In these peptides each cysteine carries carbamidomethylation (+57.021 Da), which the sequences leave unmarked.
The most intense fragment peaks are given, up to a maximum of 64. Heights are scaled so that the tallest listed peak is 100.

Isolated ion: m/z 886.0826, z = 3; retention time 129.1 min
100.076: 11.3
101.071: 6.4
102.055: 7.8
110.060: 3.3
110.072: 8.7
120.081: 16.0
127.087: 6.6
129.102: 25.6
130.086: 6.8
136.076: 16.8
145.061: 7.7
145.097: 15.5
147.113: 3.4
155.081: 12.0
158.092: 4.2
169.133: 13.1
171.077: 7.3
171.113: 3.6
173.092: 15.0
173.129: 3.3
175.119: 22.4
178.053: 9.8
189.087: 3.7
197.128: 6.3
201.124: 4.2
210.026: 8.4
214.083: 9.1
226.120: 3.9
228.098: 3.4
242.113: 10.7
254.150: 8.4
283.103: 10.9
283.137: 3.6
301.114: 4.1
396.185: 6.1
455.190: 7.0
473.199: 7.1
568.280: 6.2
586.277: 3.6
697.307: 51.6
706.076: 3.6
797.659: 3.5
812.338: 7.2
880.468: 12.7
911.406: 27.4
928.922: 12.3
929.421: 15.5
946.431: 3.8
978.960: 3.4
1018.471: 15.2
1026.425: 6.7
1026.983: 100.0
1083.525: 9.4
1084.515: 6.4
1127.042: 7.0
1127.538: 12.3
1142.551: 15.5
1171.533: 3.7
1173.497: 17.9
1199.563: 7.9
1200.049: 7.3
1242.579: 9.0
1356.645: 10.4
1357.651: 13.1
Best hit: ATSGSSLPVGINRQDFDVDCYAQR
Confidence: strong
Mods: only the fixed ones | Formula: C111H174N34O40S | Mass error: -3.3 ppm | Share of listed intensity explained: 67% | Cleavages seen: 11 of 23 | Protein match: Rap guanine nucleotide exchange factor 1 (RAPGEF1, Q13905) | Protein's organism: Homo sapiens | Precursor neutral mass: 2655.226 Da | Order taken from the database: A1-T2, S3-S5, P8-V9, G10-D15, C20-Q23
Interpreted peaks: imm(Q) = 101.071 | imm(F) = 120.081 | imm(Y) = 136.076 | internal SG = 145.061 | a2 = 145.097 | b2-H2O = 155.081 | y1-NH3 = 158.092 | internal PV-CO = 169.133 | internal TS-H2O = 171.077 | internal GI = 171.113 | b2 = 173.092 | internal SL-CO = 173.129 | y1 = 175.119 | internal TS = 189.087 | internal PV = 197.128 | internal SL = 201.124 | b3-H2O = 242.113 | internal PVG = 254.150 | b6-H2O = 473.199 | b7-H2O = 586.277 | y5 = 697.307 | y6 = 812.338 | y7 = 911.406 | y15 2+ = 928.922 | y15 2+ M+1 = 929.421 | y17-NH3 2+ = 1018.471 | y8 = 1026.425 | y17 2+ = 1026.983 | y18 2+ = 1083.525 | y19 2+ = 1127.042 | y19 2+ M+1 = 1127.538 | y9 = 1173.497 | y22 2+ = 1242.579

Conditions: The sample was sourced from Homo sapiens. Cytoplasmic protein fraction of PBMCs, tryptic digest, shotgun LC-MS/MS on a Q Exactive. Conditions of this sample: material: peripheral blood mononuclear cells; treatment: inflammatory stimulation plus dexamethasone; extract: cytoplasmic proteins. Enzyme used for proteolysis: trypsin. Ion dissociation was performed by HCD.